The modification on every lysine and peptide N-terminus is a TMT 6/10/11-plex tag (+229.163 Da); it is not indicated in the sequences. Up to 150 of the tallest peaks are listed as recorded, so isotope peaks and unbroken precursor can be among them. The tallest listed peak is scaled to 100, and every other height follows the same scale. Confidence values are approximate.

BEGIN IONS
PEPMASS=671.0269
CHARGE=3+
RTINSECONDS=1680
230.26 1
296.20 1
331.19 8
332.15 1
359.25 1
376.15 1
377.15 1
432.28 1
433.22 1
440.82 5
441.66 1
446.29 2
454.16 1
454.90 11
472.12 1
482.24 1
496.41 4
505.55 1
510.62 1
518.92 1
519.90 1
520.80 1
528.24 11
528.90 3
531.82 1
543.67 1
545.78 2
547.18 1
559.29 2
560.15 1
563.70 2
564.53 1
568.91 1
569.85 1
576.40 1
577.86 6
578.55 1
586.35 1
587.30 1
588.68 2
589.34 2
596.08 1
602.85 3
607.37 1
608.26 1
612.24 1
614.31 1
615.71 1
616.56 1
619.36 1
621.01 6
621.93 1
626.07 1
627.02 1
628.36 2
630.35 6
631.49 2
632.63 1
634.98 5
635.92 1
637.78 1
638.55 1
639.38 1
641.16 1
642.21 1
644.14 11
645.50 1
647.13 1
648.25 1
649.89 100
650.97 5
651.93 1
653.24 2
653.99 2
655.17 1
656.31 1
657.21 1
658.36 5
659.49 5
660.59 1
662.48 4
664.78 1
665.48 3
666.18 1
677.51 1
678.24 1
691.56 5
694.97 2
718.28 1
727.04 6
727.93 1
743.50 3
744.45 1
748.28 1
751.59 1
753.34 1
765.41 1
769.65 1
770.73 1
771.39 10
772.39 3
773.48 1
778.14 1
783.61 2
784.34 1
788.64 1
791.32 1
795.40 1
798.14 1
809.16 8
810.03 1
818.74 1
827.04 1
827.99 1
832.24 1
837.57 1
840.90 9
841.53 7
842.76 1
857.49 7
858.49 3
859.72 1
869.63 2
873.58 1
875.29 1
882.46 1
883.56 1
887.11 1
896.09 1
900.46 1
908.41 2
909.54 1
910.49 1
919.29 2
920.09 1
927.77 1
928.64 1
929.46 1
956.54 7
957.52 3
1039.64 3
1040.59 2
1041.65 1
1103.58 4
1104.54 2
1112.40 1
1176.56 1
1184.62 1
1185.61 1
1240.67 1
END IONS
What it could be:
1) ENGQLHM[Oxidation]VNLALDGVR (prob. 99%)
Mods: oxidation on M7; Calculated monoisotopic mass: 2010.0519 Da; Protein match: Leucine-rich repeat-containing protein 42 (LRRC42, Q9Y546); Protein's organism: Homo sapiens; Order not fixed by the main ion series: E1-Q4, L12-D13, G14-R16
Assignments: 454.90 -> b6++; 528.24 -> b7++; 577.86 -> b8++; 621.01 -> y11++; 630.35 -> y6; 631.49 -> y6 isotope; 634.98 -> b9++; 658.36 -> b4; 691.56 -> b10++; 727.04 -> b11++; 743.50 -> y7; 744.45 -> y7 isotope; 771.39 -> b5; 772.39 -> b5 isotope; 840.90 -> b13++; 857.49 -> y8; 858.49 -> y8 isotope; 908.41 -> b6; 909.54 -> b6 isotope; 956.54 -> y9; 957.52 -> y9 isotope; 1103.58 -> y10; 1104.54 -> y10 isotope

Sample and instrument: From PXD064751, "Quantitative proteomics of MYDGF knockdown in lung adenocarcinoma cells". Species sampled: Homo sapiens. The protease here was trypsin. Instrument: Orbitrap Fusion Lumos (fragmentation by CID). The fragment scans are low resolution (about ±0.5 m/z).